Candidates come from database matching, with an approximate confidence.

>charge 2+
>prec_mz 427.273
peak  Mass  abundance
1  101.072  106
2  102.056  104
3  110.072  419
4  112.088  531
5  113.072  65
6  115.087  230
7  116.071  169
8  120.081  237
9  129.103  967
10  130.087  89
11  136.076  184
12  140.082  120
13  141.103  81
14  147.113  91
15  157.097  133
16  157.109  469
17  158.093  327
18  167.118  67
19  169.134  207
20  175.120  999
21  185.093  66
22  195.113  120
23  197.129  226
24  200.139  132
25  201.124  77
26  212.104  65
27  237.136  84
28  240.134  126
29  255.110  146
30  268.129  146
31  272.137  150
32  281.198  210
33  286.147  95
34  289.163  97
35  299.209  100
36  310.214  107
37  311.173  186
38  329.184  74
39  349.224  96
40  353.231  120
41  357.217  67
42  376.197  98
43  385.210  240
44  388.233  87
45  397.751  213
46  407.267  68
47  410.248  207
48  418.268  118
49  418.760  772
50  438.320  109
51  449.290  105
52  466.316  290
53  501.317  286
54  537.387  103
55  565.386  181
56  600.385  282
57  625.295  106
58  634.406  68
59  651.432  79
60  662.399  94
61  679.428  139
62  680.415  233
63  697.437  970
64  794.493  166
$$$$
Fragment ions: y1+ at 175.12; y6+ at 697.44; precursor-NH3++ at 418.76; imm R-NH3 at 112.09; y1-H2O+ at 157.11; y1-NH3+ at 158.09; b4+ at 466.32; y4+ at 501.32; y5+ at 600.39; y6-NH3+ at 680.42; PV internal at 197.13; PV-CO internal at 169.13; b5+ at 565.39; y2-NH3+ at 272.14; b6+ at 679.43; b3+ at 353.23; precursor-H2O++ at 418.27; a4+ at 438.32; PVI internal at 310.21; b4-NH3+ at 449.29; a5+ at 537.39; y2+ at 289.16; y6++ at 349.22; b6-NH3+ at 662.40; y3+ at 388.23; b2-NH3+ at 237.14; a6+ at 651.43
Peptide call: RPVIVNR
Estimated confidence: 99%
PTMs: none; Molecular formula: C37H68N14O9; Monoisotopic mass: 852.5294 Da; Bonds covered: 6 of 6; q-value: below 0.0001; Order taken from the database: none

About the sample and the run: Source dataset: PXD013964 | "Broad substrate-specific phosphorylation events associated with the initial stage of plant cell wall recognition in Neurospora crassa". Sample origin: Neurospora crassa. Sample details: strain: FGSC 2489; genotype: wild type; medium: Vogel's salts, pre-grown on 2% sucrose; treatment: D-xylose; dose: 2 mM; time: 2 minute. The digestion used trypsin. Acquired on Q Exactive.